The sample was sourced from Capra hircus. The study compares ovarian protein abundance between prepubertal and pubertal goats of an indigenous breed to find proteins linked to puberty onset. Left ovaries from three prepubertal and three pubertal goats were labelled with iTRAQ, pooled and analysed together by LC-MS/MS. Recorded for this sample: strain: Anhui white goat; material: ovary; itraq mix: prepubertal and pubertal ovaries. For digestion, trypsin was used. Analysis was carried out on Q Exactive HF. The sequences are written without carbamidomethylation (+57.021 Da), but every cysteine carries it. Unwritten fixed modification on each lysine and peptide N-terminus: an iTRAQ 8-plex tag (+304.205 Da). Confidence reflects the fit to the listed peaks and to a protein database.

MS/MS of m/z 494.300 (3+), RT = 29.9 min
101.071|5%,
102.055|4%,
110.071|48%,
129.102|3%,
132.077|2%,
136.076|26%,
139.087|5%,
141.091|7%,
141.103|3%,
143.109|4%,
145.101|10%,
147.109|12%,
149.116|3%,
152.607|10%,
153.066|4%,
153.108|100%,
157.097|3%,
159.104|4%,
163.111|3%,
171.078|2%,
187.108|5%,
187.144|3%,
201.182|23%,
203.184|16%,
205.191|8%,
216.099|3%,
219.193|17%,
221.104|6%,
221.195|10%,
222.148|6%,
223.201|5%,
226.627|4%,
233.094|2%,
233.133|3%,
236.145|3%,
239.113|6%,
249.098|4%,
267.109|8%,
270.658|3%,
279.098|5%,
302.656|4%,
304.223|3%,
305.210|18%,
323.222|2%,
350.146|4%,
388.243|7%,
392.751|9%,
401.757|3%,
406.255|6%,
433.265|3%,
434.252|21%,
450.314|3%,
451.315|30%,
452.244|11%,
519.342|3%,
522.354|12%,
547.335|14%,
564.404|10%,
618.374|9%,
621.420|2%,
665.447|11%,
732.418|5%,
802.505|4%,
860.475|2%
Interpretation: ELANQVAK (0.99)
Modified residues: only the fixed ones | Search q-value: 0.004 | Precursor neutral mass: 1479.878 Da
Peak identities: 451.32 is y(1) +K, 522.35 is y(2) +A, 621.42 is y(3) +V, 434.25 is b(1) +E, 547.34 is b(2) +L, 618.37 is b(3) +A, 732.42 is b(4) +N, 860.48 is b(5) +Q, 406.26 is a(1), 519.34 is a(2), 101.07 is imm(Q), 102.06 is imm(E), 305.21 is whole tag